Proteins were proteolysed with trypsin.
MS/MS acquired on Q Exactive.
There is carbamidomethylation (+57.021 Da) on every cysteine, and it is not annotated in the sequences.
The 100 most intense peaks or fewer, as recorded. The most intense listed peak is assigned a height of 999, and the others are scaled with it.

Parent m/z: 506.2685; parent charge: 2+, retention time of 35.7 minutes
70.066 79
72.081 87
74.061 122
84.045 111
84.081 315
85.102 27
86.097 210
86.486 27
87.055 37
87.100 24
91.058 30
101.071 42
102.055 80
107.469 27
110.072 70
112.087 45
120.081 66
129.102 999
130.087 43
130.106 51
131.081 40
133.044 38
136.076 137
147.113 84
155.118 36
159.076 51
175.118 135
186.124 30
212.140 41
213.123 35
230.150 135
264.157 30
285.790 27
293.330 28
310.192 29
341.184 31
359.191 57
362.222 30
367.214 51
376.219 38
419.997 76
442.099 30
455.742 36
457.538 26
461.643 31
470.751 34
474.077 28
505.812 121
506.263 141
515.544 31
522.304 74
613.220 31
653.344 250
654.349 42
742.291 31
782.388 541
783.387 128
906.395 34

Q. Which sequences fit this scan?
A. TKEMYLAR
ID confidence: firm, 99%

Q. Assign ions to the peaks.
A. 782.39: y6, 84.08: immonium K-NH3, 653.34: y5, 86.10: immonium L/I, 136.08: immonium Y, 175.12: y1, 230.15: b2, 783.39: y6 iso1, 74.06: a1, 84.05: immonium E-H2O, 102.06: immonium E, 522.30: y4, 359.19: b3, 112.09: immonium R-NH3, 654.35: y5 iso1, 212.14: b2-H2O, 455.74: y7^2+, 213.12: b2-NH3, 341.18: b3-H2O, 87.10: immonium L/I iso1

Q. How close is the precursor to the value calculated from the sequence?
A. Calc. m/z 506.2682, error +0.5 ppm.